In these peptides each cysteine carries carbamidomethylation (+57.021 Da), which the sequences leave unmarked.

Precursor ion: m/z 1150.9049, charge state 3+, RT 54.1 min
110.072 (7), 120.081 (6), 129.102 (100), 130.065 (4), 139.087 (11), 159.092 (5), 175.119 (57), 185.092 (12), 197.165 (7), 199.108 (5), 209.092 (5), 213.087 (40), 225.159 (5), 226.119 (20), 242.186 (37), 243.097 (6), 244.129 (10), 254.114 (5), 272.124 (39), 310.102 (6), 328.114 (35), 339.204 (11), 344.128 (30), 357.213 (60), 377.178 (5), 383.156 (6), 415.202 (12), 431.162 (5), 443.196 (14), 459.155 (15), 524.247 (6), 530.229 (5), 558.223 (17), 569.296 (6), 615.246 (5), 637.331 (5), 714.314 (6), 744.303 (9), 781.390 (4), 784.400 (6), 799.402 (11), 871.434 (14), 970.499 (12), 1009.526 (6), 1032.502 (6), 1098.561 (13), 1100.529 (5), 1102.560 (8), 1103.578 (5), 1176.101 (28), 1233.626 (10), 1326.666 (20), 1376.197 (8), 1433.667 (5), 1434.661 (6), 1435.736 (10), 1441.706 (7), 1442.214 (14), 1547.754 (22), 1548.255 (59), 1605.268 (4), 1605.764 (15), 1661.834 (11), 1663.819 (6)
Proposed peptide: LKDPDMVWDFWSLRPESLHQVSFLFSDR - near certain, 99%
Modified residues: none
Calculated mass: 3449.6867 Da
Precursor error: +1.8 ppm
Source protein: Catalase (CAT, P04040)
Position in protein: 176-203
Precursor neutral mass: 3449.693 Da
Peak assignments:
* 175.119 = y1
* 377.178 = y3
* 524.247 = y4
* 637.331 = y5
* 784.400 = y6
* 871.434 = y7
* 970.499 = y8
* 1098.561 = y9
* 1435.736 = y12
* 1661.834 = y14
* 1009.526 = y17(2+)
* 1102.560 = y18(2+)
* 1176.101 = y19(2+)
* 1233.626 = y20(2+)
* 1326.666 = y21(2+)
* 1376.197 = y22(2+)
* 1441.706 = y23(2+)
* 1547.754 = y25(2+)
* 1605.268 = y26(2+)
* 242.186 = b2
* 357.213 = b3
* 569.296 = b5
* 799.402 = b7
* 1433.667 = b11
* 254.114 = y4-17(2+)
* 225.159 = b2-17
* 339.204 = b3-18
* 781.390 = b7-18
* 185.092 = internal-DP-28
* 213.087 = internal-DP
* 244.129 = internal-KD
* 328.114 = internal-DPD
* 344.128 = internal-PDM
* 443.196 = internal-PDMV
* 459.155 = internal-DPDM
* 744.303 = internal-PDMVWD
* 110.072 = imm. H
* 120.081 = imm. F
* 159.092 = imm. W
* 1434.661 = b11+i
* 1442.214 = y23(2+)+i
* 1548.255 = y25(2+)+i
* 1605.764 = y26(2+)+i

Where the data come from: Sample species: Homo sapiens. Fragmentation was carried out by HCD.